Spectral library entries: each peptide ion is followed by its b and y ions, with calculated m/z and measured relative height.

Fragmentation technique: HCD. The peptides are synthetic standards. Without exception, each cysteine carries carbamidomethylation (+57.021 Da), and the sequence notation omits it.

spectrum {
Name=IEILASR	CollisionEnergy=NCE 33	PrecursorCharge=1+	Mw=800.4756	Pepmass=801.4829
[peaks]
'175.119': 539 y1; '243.134': 739 b2; '262.151': 100 y2; '333.188': 100 y3; '356.218': 999 b3
'469.302': 200 b4; '540.339': 130 b5; '559.356': 859 y5
}

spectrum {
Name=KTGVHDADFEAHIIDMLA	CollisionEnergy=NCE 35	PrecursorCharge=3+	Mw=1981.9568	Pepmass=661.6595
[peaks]
'203.139': 170 y2; '230.150': 20 b2; '319.666': 30 b6²⁺; '355.185': 10 b7²⁺; '386.240': 30 b4
'412.698': 30 b8²⁺; '486.233': 10 b9²⁺; '523.299': 40 b5; '550.754': 20 b10²⁺; '586.273': 60 b11²⁺
'638.326': 30 b6; '654.802': 589 b12²⁺; '711.344': 300 b13²⁺; '767.886': 90 b14²⁺; '824.390': 40 b8
'825.400': 999 b15²⁺; '877.414': 20 y16²⁺; '890.920': 140 b16²⁺; '947.462': 10 b17²⁺; '1100.501': 30 b10
'1171.538': 100 b11
}

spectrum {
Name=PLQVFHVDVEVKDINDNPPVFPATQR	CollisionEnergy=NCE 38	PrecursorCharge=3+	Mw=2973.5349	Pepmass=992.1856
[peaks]
'175.119': 310 y1; '211.144': 280 b2; '339.203': 829 b3; '438.271': 230 b4; '506.782': 170 y9²⁺
'572.315': 609 y5; '585.340': 60 b5; '719.383': 350 y6; '722.398': 240 b6; '818.452': 130 y7
'821.467': 190 b7; '915.505': 849 y8; '936.494': 190 b8; '1012.557': 999 y9; '1035.562': 110 b9
'1126.600': 370 y10; '1164.605': 250 b10; '1241.627': 120 y11; '1263.673': 100 b11; '1355.670': 80 y12
'1468.754': 70 y13
}

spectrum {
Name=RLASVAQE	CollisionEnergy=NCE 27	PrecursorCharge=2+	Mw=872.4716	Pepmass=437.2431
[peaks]
'148.060': 320 y1; '264.169': 20 b5²⁺; '276.119': 90 y2; '299.687': 100 b6²⁺; '341.230': 20 b3
'347.156': 20 y3; '428.262': 150 b4; '527.330': 999 b5; '598.367': 989 b6; '726.426': 450 b7
}

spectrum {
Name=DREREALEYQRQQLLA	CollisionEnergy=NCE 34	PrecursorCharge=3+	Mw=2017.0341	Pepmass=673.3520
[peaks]
'203.139': 599 y2; '279.143': 200 b4²⁺; '343.664': 599 b5²⁺; '500.246': 999 b8²⁺; '581.778': 400 b9²⁺
'645.807': 400 b10²⁺; '787.887': 400 b12²⁺; '908.458': 200 b14²⁺; '1019.563': 400 y8
}

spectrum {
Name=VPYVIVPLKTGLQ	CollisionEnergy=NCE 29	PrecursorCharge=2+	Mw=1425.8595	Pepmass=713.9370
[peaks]
'147.076': 80 y1; '197.128': 230 b2; '260.160': 20 y2; '360.192': 699 b3; '378.734': 20 y7²⁺
'418.230': 20 y4; '459.260': 410 b4; '546.325': 90 y5; '572.344': 549 b5; '659.409': 20 y6
'664.403': 120 y12²⁺; '671.413': 270 b6; '756.461': 999 y7; '855.530': 460 y8; '881.549': 20 b8
'968.614': 340 y9; '1067.682': 150 y10; '1110.692': 10 b10; '1167.714': 20 b11; '1230.746': 150 y11
'1280.798': 30 b12
}

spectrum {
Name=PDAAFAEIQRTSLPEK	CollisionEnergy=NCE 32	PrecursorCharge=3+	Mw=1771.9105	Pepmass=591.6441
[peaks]
'147.113': 290 y1; '213.087': 709 b2; '276.155': 70 y2; '284.124': 509 b3; '355.161': 210 b4
'373.208': 999 y3; '479.769': 20 y8²⁺; '486.292': 70 y4; '502.230': 70 b5; '536.311': 110 y9²⁺
'550.280': 30 b10²⁺; '573.267': 20 b6; '573.324': 30 y5; '600.833': 130 y10²⁺; '636.351': 370 y11²⁺
'644.320': 70 b12²⁺; '674.372': 40 y6; '700.862': 40 b13²⁺; '702.309': 30 b7; '709.886': 709 y12²⁺
'745.404': 480 y13²⁺; '780.923': 789 y14²⁺; '815.393': 10 b8; '830.473': 70 y7; '838.436': 889 y15²⁺
'958.532': 110 y8; '1071.616': 100 y9; '1200.658': 90 y10; '1271.695': 110 y11; '1287.633': 10 b12
'1400.717': 20 b13; '1418.764': 30 y12
}

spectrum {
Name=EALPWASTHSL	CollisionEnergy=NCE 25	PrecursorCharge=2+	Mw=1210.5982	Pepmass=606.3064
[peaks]
'132.102': 20 y1; '201.087': 350 b2; '219.134': 30 y2; '314.171': 140 b3; '356.193': 20 y3
'449.725': 999 y8²⁺; '457.241': 20 y4; '506.267': 180 y9²⁺; '544.273': 100 y5; '597.303': 30 b5
'615.310': 140 y6; '801.389': 70 y7; '898.442': 709 y8; '1011.526': 30 y9
}

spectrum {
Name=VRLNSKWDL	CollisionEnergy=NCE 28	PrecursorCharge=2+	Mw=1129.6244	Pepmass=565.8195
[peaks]
'132.102': 22 y1; '247.129': 111 y2; '256.177': 22 b2; '349.719': 22 b6²⁺; '433.208': 111 y3
'442.759': 400 b7²⁺; '483.304': 67 b4; '500.272': 999 b8²⁺; '561.303': 22 y4; '570.336': 89 b5
'698.431': 710 b6; '884.510': 111 b7
}

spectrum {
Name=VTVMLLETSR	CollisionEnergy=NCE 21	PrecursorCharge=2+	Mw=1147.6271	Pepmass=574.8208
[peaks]
'175.119': 30 y1; '201.123': 529 b2; '262.151': 100 y2; '300.192': 150 b3; '363.199': 190 y3
'425.229': 30 y7²⁺; '431.232': 260 b4; '474.763': 460 y8²⁺; '492.241': 639 y4; '525.287': 70 y9²⁺
'544.316': 260 b5; '605.325': 959 y5; '657.400': 130 b6; '718.409': 839 y6; '786.443': 50 b7
'849.450': 999 y7; '948.518': 949 y8; '1049.566': 140 y9
}

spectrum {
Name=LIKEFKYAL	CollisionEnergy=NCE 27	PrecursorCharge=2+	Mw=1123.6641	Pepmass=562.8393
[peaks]
'132.102': 70 y1; '203.139': 110 y2; '227.175': 210 b2; '355.270': 30 b3; '366.202': 50 y3
'449.755': 999 y7²⁺; '461.773': 50 b7²⁺; '484.313': 90 b4; '494.297': 60 y4; '497.292': 220 b8²⁺
'506.297': 260 y8²⁺; '631.381': 60 b5; '641.366': 160 y5; '759.476': 70 b6; '770.408': 270 y6
'898.503': 709 y7; '922.540': 70 b7; '993.577': 50 b8; '1011.587': 60 y8
}

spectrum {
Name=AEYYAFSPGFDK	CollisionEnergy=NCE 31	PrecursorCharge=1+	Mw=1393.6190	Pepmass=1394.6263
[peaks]
'262.140': 70 y2; '364.150': 130 b3; '409.208': 60 y3; '466.230': 80 y4; '527.214': 90 b4
'563.282': 999 y5; '598.251': 80 b5; '650.314': 360 y6; '745.319': 30 b6; '797.383': 160 y7
'868.420': 120 y8; '1031.483': 50 y9; '1194.547': 50 y10
}